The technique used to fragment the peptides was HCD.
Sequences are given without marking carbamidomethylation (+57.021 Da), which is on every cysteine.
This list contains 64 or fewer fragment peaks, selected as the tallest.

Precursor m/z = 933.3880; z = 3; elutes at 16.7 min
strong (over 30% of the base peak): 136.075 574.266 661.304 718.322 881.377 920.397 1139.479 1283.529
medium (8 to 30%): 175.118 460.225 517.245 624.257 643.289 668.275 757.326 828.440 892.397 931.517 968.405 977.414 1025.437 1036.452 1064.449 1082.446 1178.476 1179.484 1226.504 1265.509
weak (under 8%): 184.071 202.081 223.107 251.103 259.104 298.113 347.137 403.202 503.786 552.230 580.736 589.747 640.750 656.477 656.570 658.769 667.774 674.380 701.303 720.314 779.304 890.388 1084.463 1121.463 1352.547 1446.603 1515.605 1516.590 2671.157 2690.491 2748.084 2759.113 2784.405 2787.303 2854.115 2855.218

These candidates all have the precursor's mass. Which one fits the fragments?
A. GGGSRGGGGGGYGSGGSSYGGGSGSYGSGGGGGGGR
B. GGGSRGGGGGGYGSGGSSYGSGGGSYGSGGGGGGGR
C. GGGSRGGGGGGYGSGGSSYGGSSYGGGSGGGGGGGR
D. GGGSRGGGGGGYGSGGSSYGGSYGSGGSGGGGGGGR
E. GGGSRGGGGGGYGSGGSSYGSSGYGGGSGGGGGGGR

GGGSRGGGGGGYGSGGSSYGSGGGSYGSGGGGGGGR, listed as B.

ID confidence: 99%
Annotated peaks: 718.322 [y10]; 1283.529 [y17]; 136.075 [imm(Y)]; 574.266 [y8]; 1139.479 [y15]; 881.377 [y11]; 661.304 [y9]; 920.397 [b12]; 1025.437 [y13]; 757.326 [b11]; 977.414 [b13]; 968.405 [y12]; 517.245 [y7]; 175.118 [y1]; 1226.504 [y16]; 1082.446 [y14]; 460.225 [y6]; 892.397 [a12]; 1064.449 [b14]; 668.275 [b18-NH3++]; 1265.509 [b17]; 624.257 [b17-H2O++]; 1036.452 [a14]; 1179.484 [b16 M+1]; 1178.476 [b16]; 643.289 [b9]; 1352.547 [b18]; 580.736 [b16-H2O++]; 1121.463 [b15]; 552.230 [b15-H2O++]; 589.747 [b16++]; 1516.590 [y19-NH3]; 184.071 [GGS-H2O internal]; 1446.603 [y18]; 701.303 [y10-NH3]; 1515.605 [b19]; 223.107 [SY-CO internal]; 202.081 [GGS internal]; 403.202 [y5]; 259.104 [b4]; 667.774 [b18-H2O++]; 251.103 [SY internal]